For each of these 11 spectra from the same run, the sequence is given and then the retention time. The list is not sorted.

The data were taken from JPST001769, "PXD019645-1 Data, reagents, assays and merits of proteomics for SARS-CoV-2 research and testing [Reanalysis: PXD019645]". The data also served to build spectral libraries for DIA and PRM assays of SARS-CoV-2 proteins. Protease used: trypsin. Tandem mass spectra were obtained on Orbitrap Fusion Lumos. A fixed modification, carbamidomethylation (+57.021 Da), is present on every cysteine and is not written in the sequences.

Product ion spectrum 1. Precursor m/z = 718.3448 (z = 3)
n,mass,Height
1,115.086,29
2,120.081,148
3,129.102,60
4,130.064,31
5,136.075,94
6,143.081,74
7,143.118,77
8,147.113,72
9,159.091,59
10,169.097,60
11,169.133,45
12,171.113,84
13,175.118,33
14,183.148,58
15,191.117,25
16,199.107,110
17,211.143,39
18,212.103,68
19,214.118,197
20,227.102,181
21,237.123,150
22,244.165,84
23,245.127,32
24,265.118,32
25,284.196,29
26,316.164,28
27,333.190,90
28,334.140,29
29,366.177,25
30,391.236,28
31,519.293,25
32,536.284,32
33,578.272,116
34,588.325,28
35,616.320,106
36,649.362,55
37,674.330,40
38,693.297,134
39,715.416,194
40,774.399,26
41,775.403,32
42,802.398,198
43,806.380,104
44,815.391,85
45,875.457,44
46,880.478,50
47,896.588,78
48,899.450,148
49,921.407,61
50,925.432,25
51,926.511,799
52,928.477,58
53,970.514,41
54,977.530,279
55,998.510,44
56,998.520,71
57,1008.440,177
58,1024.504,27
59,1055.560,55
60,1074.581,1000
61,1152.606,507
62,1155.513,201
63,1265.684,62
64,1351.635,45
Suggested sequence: LDHLHWPVFSDLDNMASR (almost certain)
Peak labels:
120.081 → Imm-F
159.091 → Imm-W
175.118 → y1
245.127 → y2-NH3
316.164 → y3-NH3
333.190 → y3
366.177 → b3
578.272 → y5
588.325 → a5
616.320 → b5
674.330 → b11++
693.297 → y6
774.399 → a6
802.398 → b6
806.380 → y7
899.450 → b7
921.407 → y8
998.520 → b8
1008.440 → y9
1155.513 → y10
1351.635 → y12
Elution time: 13.1 minutes

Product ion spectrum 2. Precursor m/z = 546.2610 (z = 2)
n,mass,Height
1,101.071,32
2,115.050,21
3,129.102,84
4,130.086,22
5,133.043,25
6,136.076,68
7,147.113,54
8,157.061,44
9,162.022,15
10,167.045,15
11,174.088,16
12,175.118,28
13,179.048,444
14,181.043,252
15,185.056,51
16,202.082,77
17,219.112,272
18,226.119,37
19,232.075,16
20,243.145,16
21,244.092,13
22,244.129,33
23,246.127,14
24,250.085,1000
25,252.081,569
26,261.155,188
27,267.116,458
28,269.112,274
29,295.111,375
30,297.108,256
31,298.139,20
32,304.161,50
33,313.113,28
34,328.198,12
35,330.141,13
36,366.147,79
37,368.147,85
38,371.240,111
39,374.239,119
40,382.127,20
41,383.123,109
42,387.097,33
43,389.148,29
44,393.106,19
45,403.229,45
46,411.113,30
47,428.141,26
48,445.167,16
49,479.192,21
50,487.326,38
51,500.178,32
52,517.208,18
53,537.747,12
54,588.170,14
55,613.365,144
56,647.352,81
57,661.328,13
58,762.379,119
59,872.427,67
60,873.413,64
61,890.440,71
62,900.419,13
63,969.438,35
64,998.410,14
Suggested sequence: SNQDCIINK (almost certain)
Peak labels:
101.071 → Imm-Q
129.102 → y1-H2O
130.086 → y1-NH3
133.043 → Imm-C(cam)
147.113 → y1
174.088 → a2
185.056 → b2-NH3
202.082 → b2
243.145 → y2-H2O
244.129 → y2-NH3
261.155 → y2
313.113 → b3-NH3
330.141 → b3
374.239 → y3
428.141 → b4-NH3
445.167 → b4
487.326 → y4
537.747 → parent-NH3++
588.170 → b5-NH3
647.352 → y5
762.379 → y6
872.427 → y7-H2O
873.413 → y7-NH3
890.440 → y7
Elution time: 4.5 minutes

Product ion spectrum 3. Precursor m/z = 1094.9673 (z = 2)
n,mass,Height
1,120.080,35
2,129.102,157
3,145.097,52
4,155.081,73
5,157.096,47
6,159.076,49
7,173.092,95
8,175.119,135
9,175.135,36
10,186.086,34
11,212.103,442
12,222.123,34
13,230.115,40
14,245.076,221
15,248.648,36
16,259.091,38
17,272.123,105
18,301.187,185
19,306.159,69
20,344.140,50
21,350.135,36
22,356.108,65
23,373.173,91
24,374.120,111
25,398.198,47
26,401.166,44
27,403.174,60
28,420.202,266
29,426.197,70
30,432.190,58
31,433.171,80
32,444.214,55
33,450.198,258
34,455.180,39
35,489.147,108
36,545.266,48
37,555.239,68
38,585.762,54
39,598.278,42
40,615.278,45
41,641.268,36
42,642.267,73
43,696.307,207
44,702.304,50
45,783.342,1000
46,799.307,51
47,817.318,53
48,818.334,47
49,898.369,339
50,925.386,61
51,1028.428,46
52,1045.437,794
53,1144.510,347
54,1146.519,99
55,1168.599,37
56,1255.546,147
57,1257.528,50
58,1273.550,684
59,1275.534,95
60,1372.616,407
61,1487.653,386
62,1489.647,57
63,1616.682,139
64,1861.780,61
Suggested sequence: ATGVDEEDVEVFDSFENMR (almost certain)
Peak labels:
120.080 → Imm-F
129.102 → internal-GV-CO
145.097 → a2
155.081 → b2-H2O
157.096 → internal-GV
159.076 → internal-TG
173.092 → b2
175.119 → y1
212.103 → b3-H2O
230.115 → b3
245.076 → internal-DE
259.091 → internal-EE
272.123 → internal-GVD
306.159 → y2
350.135 → internal-FDS
356.108 → internal-DEE-H2O
373.173 → internal-TGVD
374.120 → internal-DEE
401.166 → internal-GVDE
403.174 → y3-NH3
420.202 → y3
426.197 → b5-H2O
444.214 → b5
489.147 → internal-DEED
555.239 → b6-H2O
696.307 → y5
702.304 → b7
783.342 → y6
799.307 → b8-H2O
817.318 → b8
898.369 → y7
1028.428 → y8-NH3
1045.437 → b10
1144.510 → b11
1255.546 → y10-H2O
1273.550 → y10
1372.616 → y11
1487.653 → y12
1616.682 → y13
Elution time: 14.6 minutes

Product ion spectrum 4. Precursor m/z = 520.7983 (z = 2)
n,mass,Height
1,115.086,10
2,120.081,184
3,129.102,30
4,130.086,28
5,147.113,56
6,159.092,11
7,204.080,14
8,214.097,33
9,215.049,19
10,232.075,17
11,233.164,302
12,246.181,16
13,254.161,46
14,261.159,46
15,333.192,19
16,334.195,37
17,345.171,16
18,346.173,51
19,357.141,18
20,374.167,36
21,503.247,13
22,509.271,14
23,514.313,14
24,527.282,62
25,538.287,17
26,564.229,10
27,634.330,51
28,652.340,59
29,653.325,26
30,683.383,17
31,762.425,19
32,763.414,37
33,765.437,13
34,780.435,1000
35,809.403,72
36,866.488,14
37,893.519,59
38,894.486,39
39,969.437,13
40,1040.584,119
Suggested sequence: FLPRPPGEK (almost certain)
Peak labels:
120.081 → Imm-F
129.102 → y1-H2O
130.086 → y1-NH3
147.113 → y1
233.164 → a2
254.161 → internal-PR
261.159 → b2
333.192 → y6-H2O++
509.271 → y5-H2O
514.313 → b4
527.282 → y5
634.330 → internal-PRPPGE
683.383 → y6
762.425 → y7-H2O
763.414 → y7-NH3
765.437 → b7
780.435 → y7
866.488 → a8
893.519 → y8
894.486 → b8
1040.584 → parent
Elution time: 5.7 minutes

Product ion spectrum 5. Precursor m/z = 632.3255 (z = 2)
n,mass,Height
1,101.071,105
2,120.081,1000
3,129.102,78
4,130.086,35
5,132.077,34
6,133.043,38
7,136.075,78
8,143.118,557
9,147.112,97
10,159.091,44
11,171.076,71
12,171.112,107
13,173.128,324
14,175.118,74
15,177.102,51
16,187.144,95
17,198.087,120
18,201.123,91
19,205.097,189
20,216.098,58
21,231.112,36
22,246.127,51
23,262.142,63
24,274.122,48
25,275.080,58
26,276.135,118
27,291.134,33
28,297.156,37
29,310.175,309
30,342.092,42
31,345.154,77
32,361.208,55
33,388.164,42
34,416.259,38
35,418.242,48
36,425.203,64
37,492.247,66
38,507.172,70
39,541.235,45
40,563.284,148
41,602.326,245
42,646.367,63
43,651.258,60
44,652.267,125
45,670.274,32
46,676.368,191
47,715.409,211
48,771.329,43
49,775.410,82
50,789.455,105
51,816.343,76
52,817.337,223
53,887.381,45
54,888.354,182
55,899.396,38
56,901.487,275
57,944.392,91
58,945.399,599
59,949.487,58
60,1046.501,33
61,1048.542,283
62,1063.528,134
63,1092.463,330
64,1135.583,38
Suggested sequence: SLNCIIAMVDK (almost certain)
Peak labels:
129.102 → y1-H2O
130.086 → y1-NH3
133.043 → Imm-C(cam)
147.112 → y1
173.128 → a2
201.123 → b2
262.142 → y2
297.156 → b3-H2O
361.208 → y3
492.247 → y4
563.284 → y5
676.368 → y6
789.455 → y7
949.487 → y8
1046.501 → y9-NH3
1063.528 → y9
Elution time: 12.9 minutes

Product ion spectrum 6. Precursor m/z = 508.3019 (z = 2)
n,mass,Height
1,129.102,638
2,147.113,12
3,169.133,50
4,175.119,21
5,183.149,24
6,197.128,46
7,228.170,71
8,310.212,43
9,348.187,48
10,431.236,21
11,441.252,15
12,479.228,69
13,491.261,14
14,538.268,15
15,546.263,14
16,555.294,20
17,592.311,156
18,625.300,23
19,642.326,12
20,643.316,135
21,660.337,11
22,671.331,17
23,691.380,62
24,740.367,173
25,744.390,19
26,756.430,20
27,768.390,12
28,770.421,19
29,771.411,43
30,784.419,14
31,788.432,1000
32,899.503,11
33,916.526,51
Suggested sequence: VKPVLMNSK (almost certain)
Peak labels:
129.102 → y1-H2O
147.113 → y1
169.133 → internal-PV-CO
197.128 → internal-PV
228.170 → b2
310.212 → internal-PVL
348.187 → y3
441.252 → internal-PVLM
479.228 → y4
555.294 → internal-PVLMN
592.311 → y5
642.326 → internal-PVLMNS
691.380 → y6
770.421 → y7-H2O
771.411 → y7-NH3
788.432 → y7
899.503 → y8-NH3
916.526 → y8
Elution time: 4.1 minutes

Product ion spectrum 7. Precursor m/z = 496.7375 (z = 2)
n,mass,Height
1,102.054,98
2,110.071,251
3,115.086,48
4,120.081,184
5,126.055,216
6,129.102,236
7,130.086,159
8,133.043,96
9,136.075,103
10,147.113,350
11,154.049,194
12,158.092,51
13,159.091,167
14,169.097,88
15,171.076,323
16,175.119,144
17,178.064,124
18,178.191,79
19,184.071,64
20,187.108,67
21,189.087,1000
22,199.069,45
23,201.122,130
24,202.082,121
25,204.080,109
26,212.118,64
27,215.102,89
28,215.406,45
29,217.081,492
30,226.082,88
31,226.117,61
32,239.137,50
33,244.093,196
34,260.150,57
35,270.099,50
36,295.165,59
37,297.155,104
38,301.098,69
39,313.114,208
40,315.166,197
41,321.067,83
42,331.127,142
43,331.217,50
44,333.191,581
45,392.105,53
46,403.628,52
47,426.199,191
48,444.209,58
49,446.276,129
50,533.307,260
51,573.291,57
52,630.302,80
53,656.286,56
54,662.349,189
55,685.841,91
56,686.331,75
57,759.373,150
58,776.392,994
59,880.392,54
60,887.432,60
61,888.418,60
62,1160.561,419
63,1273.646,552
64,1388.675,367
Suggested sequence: SENESLWK (almost certain)
Peak labels:
102.054 → Imm-E
129.102 → y1-H2O
130.086 → y1-NH3
147.113 → y1
159.091 → Imm-W
189.087 → a2
199.069 → b2-H2O
201.122 → internal-SL
217.081 → b2
226.082 → internal-EN-H2O
244.093 → internal-EN
313.114 → b3-H2O
331.127 → b3
333.191 → y2
444.209 → internal-NESL
446.276 → y3
533.307 → y4
662.349 → y5
776.392 → y6
887.432 → y7-H2O
Elution time: 6.6 minutes

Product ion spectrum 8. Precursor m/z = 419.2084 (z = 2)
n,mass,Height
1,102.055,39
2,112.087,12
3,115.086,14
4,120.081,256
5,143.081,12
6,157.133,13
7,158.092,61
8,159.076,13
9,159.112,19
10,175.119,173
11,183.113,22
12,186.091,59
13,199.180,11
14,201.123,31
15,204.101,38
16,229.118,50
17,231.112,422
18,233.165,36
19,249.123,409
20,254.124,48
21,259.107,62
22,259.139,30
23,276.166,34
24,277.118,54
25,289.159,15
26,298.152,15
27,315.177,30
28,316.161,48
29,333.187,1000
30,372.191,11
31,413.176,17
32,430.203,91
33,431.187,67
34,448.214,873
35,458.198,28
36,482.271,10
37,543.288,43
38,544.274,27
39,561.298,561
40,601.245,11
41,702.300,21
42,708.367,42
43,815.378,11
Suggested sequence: EFLDGTR (almost certain)
Peak labels:
102.055 → a1
112.087 → Imm-R-NH3
120.081 → Imm-F
158.092 → y1-NH3
159.076 → internal-GT
175.119 → y1
201.123 → internal-LD-CO
229.118 → internal-LD
249.123 → a2
259.107 → b2-H2O
259.139 → y2-NH3
276.166 → y2
277.118 → b2
315.177 → y3-H2O
316.161 → y3-NH3
333.187 → y3
372.191 → b3-H2O
430.203 → y4-H2O
431.187 → y4-NH3
448.214 → y4
543.288 → y5-H2O
544.274 → y5-NH3
561.298 → y5
708.367 → y6
Elution time: 6.7 minutes

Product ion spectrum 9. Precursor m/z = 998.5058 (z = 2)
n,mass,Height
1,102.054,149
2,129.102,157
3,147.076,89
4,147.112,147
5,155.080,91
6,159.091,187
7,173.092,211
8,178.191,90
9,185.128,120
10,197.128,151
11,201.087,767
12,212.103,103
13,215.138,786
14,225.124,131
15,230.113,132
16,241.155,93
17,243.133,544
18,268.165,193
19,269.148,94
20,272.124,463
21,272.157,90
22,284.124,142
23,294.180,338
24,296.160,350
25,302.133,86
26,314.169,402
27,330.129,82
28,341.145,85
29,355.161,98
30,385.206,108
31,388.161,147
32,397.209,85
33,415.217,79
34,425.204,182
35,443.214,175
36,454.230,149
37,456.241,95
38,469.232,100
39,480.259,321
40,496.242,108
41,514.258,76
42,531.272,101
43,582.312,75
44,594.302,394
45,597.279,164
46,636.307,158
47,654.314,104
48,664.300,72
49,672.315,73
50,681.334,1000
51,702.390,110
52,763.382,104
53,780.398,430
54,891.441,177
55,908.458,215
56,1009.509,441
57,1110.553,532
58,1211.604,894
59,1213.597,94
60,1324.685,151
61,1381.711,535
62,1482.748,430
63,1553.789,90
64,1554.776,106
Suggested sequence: ELAEATGLTTTQVSNWFK (almost certain)
Peak labels:
102.054 → a1
129.102 → y1-H2O
147.112 → y1
155.080 → internal-AT-H2O
159.091 → Imm-W
173.092 → internal-AT
185.128 → internal-LA
201.087 → internal-AE
212.103 → internal-TQ-H2O
215.138 → a2
225.124 → b2-H2O
230.113 → internal-TQ
243.133 → b2
272.124 → internal-AEA
272.157 → internal-TGL
284.124 → internal-EAT-H2O
294.180 → y2
296.160 → b3-H2O
302.133 → internal-EAT
314.169 → b3
385.206 → internal-LAEA
388.161 → internal-SNW
415.217 → a4
425.204 → b4-H2O
443.214 → b4
480.259 → y3
496.242 → b5-H2O
594.302 → y4
597.279 → b6-H2O
654.314 → b7-H2O
664.300 → y5-NH3
672.315 → b7
681.334 → y5
763.382 → y6-NH3
780.398 → y6
891.441 → y7-NH3
908.458 → y7
1009.509 → y8
1110.553 → y9
1211.604 → y10
1324.685 → y11
1381.711 → y12
1482.748 → y13
1553.789 → y14
Elution time: 14.3 minutes

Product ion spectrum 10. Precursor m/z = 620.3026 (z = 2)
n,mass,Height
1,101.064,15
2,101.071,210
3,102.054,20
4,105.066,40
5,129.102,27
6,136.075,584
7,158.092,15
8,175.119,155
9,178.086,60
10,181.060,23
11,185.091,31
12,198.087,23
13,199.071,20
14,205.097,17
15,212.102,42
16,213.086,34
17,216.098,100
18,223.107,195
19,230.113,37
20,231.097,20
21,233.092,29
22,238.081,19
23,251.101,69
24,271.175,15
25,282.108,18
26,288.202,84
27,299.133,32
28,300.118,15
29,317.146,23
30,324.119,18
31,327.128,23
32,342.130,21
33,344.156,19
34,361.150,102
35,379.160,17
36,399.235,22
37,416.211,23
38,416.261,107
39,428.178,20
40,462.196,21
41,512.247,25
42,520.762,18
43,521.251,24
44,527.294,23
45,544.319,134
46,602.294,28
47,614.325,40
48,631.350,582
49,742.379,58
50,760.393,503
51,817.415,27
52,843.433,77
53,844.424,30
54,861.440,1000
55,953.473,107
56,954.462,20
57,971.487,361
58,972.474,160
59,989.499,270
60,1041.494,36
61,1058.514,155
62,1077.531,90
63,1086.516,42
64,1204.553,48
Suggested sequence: YSQTESQQIR (almost certain)
Peak labels:
101.071 → Imm-Q
102.054 → Imm-E
136.075 → Imm-Y
158.092 → y1-NH3
175.119 → y1
198.087 → internal-SQ-H2O
212.102 → internal-QT-H2O
213.086 → internal-TE-H2O
216.098 → internal-SQ
223.107 → a2
230.113 → internal-QT
231.097 → internal-TE
233.092 → b2-H2O
251.101 → b2
271.175 → y2-NH3
288.202 → y2
299.133 → internal-SQT-H2O
317.146 → internal-SQT
344.156 → internal-SQQ
361.150 → b3-H2O
379.160 → b3
399.235 → y3-NH3
416.261 → y3
462.196 → b4-H2O
527.294 → y4-NH3
544.319 → y4
614.325 → y5-NH3
631.350 → y5
742.379 → y6-H2O
760.393 → y6
843.433 → y7-H2O
861.440 → y7
971.487 → y8-H2O
972.474 → y8-NH3
989.499 → y8
1058.514 → y9-H2O
Elution time: 3.6 minutes

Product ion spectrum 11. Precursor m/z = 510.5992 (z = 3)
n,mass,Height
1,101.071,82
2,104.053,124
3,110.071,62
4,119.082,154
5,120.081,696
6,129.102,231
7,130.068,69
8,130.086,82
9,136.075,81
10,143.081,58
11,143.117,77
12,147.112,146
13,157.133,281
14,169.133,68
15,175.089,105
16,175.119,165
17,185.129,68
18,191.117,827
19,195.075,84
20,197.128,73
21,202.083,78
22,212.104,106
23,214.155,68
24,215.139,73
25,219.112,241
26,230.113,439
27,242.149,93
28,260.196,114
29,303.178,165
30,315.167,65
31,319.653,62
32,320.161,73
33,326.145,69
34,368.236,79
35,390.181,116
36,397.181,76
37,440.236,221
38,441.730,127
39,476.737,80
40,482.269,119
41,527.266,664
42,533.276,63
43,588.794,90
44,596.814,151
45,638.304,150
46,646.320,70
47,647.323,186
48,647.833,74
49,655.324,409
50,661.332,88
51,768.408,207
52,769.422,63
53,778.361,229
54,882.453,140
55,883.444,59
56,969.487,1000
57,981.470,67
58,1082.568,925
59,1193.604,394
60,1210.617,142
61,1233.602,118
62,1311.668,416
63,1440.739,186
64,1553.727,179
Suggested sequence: AFTQLSNLQSHQR (almost certain)
Peak labels:
101.071 → Imm-Q
110.071 → Imm-H
120.081 → Imm-F
175.119 → y1
191.117 → a2
202.083 → internal-SN
212.104 → internal-TQ-H2O
214.155 → internal-QL-CO
219.112 → b2
230.113 → internal-TQ
242.149 → internal-QL
303.178 → y2
315.167 → internal-LSN
319.653 → y5-NH3++
320.161 → b3
440.236 → y3
441.730 → y7++
476.737 → y8-NH3++
527.266 → y4
533.276 → y9-NH3++
596.814 → y10-H2O++
638.304 → y5-NH3
647.833 → y11-NH3++
655.324 → y5
768.408 → y6
882.453 → y7
969.487 → y8
1082.568 → y9
1193.604 → y10-NH3
1210.617 → y10
1311.668 → y11
1440.739 → y12-H2O
Elution time: 6.6 minutes